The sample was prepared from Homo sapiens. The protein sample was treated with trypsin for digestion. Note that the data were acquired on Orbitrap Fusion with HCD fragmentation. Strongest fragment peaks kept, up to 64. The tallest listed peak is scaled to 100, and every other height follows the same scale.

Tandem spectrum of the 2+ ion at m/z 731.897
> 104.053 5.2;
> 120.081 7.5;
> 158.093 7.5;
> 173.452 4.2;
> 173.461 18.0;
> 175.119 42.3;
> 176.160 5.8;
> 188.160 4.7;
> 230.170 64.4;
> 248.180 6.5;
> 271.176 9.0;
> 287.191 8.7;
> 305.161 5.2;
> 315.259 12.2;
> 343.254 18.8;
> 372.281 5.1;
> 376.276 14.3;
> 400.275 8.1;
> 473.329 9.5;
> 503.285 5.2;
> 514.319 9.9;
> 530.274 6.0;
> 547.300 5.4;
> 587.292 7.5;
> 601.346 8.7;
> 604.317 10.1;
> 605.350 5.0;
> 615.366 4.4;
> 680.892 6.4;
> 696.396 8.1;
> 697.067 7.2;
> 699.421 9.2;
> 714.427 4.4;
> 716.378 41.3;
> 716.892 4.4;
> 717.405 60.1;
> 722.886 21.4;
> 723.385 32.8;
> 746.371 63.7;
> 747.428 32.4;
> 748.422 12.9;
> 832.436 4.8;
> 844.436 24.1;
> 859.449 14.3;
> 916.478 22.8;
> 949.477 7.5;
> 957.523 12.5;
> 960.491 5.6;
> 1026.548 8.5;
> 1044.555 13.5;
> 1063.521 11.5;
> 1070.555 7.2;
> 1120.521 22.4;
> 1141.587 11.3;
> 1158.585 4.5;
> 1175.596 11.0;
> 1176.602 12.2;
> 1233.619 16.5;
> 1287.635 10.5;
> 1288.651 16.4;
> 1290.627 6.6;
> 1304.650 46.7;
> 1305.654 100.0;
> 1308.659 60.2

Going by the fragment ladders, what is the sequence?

The 2+ precursor ion, m/z 731.897, has neutral mass 1461.779 Da.

y series, reading in from the C-terminus, initial value water plus a proton (19.018):
y1 175.119: +156.101 = R
y? 949.477: +774.358 = a gap, left open
y? 1063.521: +114.044 = N
y? 1176.602: +113.081 = L/I
Taking the last y ion from MH+ leaves 286.18 = G with the terminal +229.16

Reading from the N-terminal end, the b series starts at a proton (1.007):
b1 287.191: +286.184 = G with the terminal +229.16
b2 400.275: +113.084 = L/I
b3 514.319: +114.044 = N
b4 601.346: +87.027 = S
b5 716.378: +115.032 = D
b6 844.436: +128.058 = Q
b7 957.523: +113.087 = L/I
b8 1044.555: +87.032 = S
b9 1175.596: +131.041 = M
Taking water and the last b ion from MH+ leaves 269.18 = possibly L/I + R (order not shown)

The complement of y 175.119 lies 113.08 from b 1175.596: L/I

The spectrum matches [TMT6plex]-GLNSDQLSMLR, whose calculated mass is 1461.781 Da. Telling L from I takes more than these masses.

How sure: firm, 99%
Fragment assignments: y1 at 175.119; y8 at 949.477; y9 at 1063.521; y10 at 1176.602; b1 at 287.191; b2 at 400.275; b3 at 514.319; b4 at 601.346; b5 at 716.378; b6 at 844.436; b7 at 957.523; b8 at 1044.555; b9 at 1175.596; y1-NH3 at 158.093; y2-NH3 at 271.176; b8-H2O at 1026.548; a2 at 372.281; precursor-H2O^2+ at 722.886; precursor-NH3^2+ at 723.385; immonium M at 104.053; tag ion at 230.170
Probably mixed in: [TMT6plex]-LC[Carbamidomethyl]QDLGPGAFR/2 at m/z 731.89, with b2 at 503.285; y5 at 547.300; y6 at 604.317; y7 at 717.405; b4 at 746.371; y8 at 832.436; b5 at 859.449; b6 at 916.478; y9 at 960.491; b8 at 1070.555; y10 at 1120.521; b9 at 1141.587; b10 at 1288.651